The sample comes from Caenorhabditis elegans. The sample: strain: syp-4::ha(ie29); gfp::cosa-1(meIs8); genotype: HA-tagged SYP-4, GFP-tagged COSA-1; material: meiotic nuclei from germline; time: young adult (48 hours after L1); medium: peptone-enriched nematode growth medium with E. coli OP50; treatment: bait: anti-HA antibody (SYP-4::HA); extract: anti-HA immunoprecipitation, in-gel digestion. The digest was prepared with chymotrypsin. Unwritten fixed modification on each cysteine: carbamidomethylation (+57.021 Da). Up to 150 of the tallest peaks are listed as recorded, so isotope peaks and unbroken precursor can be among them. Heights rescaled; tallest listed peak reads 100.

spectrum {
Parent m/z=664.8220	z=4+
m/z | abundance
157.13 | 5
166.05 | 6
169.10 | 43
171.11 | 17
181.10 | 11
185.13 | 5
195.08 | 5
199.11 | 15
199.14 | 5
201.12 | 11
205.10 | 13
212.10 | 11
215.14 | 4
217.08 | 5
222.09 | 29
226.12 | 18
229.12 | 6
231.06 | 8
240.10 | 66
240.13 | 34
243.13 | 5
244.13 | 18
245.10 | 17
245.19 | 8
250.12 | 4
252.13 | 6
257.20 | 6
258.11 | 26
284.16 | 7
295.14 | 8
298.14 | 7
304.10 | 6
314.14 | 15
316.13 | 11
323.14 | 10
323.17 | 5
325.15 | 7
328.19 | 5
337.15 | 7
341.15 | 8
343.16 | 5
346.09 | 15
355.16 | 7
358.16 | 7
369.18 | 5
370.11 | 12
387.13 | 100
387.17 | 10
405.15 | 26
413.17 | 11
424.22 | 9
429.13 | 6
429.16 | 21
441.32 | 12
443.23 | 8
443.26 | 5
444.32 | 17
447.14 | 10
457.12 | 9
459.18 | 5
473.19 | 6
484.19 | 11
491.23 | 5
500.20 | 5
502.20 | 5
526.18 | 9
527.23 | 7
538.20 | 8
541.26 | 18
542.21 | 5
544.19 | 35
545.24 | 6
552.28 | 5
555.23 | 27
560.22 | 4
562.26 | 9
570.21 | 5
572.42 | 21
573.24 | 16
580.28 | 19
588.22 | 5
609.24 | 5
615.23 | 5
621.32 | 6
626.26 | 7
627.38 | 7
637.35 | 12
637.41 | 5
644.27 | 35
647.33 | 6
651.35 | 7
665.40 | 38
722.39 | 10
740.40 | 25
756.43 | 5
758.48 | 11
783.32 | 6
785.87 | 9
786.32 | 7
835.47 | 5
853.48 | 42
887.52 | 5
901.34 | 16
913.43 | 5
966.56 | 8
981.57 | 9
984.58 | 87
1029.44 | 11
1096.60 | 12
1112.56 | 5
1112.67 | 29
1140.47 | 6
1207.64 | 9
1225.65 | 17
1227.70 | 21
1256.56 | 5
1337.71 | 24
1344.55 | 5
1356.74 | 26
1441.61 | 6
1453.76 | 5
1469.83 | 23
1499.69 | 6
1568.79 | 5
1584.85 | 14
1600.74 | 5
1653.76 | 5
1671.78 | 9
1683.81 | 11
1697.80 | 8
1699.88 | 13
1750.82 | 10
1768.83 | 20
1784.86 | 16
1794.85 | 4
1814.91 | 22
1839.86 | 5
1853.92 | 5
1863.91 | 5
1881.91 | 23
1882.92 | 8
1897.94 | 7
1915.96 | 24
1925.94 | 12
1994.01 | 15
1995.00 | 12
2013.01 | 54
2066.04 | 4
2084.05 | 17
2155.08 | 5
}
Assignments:
245.19 → y2 +LL
444.32 → y4 +KA
572.42 → y5 +K
758.48 → y7 +AD
887.52 → y8 +E
984.58 → y9 +P
1112.67 → y10 +K
1227.70 → y11 +D
1356.74 → y12 +E
1469.83 → y13 +L
1584.85 → y14 +D
1699.88 → y15 +D
1814.91 → y16 +D
1915.96 → y17 +T
2013.01 → y18 +P
2084.05 → y19 +A
2155.08 → y20 +A
258.11 → b2 +EQ
405.15 → b3 +M[+15.9949]
502.20 → b4 +P
573.24 → b5 +A
644.27 → b6 +A
966.56 → y9-18
1897.94 → y17-18
2066.04 → y19-18
240.10 → b2-18
341.15 → b3-64
387.13 → b3-18
484.19 → b4-18
555.23 → b5-18
580.28 → b6-64
626.26 → b6-18
545.24 → a5
157.13 → internal AL-28
169.10 → internal PA
171.11 → internal PT-28
181.10 → internal PT-18
185.13 → internal AL
199.11 → internal PT
201.12 → internal DL-28
215.14 → internal LE-28
217.08 → internal TD
229.12 → internal DL
231.06 → internal DD
240.13 → internal PAA
243.13 → internal LE
244.13 → internal DK
245.10 → internal M[+15.9949]P
257.20 → internal KK
298.14 → internal PEA
314.14 → internal PTD
316.13 → internal M[+15.9949]PA
346.09 → internal DDD
358.16 → internal DLE
387.17 → internal M[+15.9949]PAA
413.17 → internal PEAD
429.16 → internal PTDD
441.32 → internal KKAL
443.26 → internal ADKK
447.14 → internal TDDD
459.18 → internal DDDL
473.19 → internal DDLE
541.26 → internal PEADK
544.19 → internal PTDDD
Peptide call: EQM[+15.9949]PAAPTDDDLEDKPEADKKALL
Reliability: 0.99
Alternatives: none
Chemical formula: C112H182N28O44S
Calculated mass: 2655.2585 Da
Precursor error: +0.1 ppm
Bonds covered: 19 of 23
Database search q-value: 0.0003
From protein: Pleiotropic regulator 1 (plrg-1, G5EEL2)
Residues: 10-33